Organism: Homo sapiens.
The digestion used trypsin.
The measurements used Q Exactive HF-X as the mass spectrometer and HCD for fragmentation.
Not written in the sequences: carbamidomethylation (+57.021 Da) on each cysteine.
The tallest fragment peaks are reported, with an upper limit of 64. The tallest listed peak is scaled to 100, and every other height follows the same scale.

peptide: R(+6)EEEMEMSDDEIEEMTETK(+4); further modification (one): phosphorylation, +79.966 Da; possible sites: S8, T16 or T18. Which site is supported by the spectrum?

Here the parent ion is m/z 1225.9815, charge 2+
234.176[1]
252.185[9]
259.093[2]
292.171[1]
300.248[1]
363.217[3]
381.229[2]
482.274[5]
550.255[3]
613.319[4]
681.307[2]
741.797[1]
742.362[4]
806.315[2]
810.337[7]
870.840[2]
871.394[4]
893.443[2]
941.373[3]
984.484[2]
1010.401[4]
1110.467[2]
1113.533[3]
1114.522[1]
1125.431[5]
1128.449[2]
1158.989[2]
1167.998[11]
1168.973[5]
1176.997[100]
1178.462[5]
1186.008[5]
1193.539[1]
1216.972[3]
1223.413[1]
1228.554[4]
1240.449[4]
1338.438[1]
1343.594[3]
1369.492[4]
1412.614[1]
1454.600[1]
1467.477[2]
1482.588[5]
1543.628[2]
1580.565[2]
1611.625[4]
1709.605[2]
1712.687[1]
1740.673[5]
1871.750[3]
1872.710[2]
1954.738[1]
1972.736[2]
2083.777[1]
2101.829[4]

The modified residue is S8: R(+6)EEEMEMS(ph)DDEIEEMTETK(+4). Looking at y4 at 482.274, y5 at 613.319 and y6 at 742.362, the match is with S8, not with T16. The ion evidence from y2 at 252.185, y4 at 482.274 and y6 at 742.362 matches a modified S8 and not a modification on T18.

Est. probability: 99%
Fragment matches: y2-H2O = 234.176, y2 = 252.185, internal EE = 259.093, b2 = 292.171, y3-H2O = 363.217, y3 = 381.229, y4 = 482.274, b4 = 550.255, y5 = 613.319, b5 = 681.307, b12-H3PO4²⁺ = 741.797, y6 = 742.362, b13-H3PO4²⁺ = 806.315, b6 = 810.337, b14-H3PO4²⁺ = 870.840, y7 = 871.394, b7 = 941.373, y8 = 984.484, b8-H3PO4 = 1010.401, y9 = 1113.533, b9-H3PO4 = 1125.431, prec-H3PO4²⁺ = 1176.997, prec-H2O²⁺ = 1216.972, b9 = 1223.413, y10 = 1228.554, b10-H3PO4 = 1240.449, b10 = 1338.438, y11 = 1343.594, b11-H3PO4 = 1369.492, y12-H3PO4 = 1412.614, b11 = 1467.477, b12-H3PO4 = 1482.588, y13-H3PO4 = 1543.628, b12 = 1580.565, b13-H3PO4 = 1611.625, b13 = 1709.605, b14-H3PO4 = 1740.673, b16-H3PO4 = 1972.736, b17-H3PO4 = 2101.829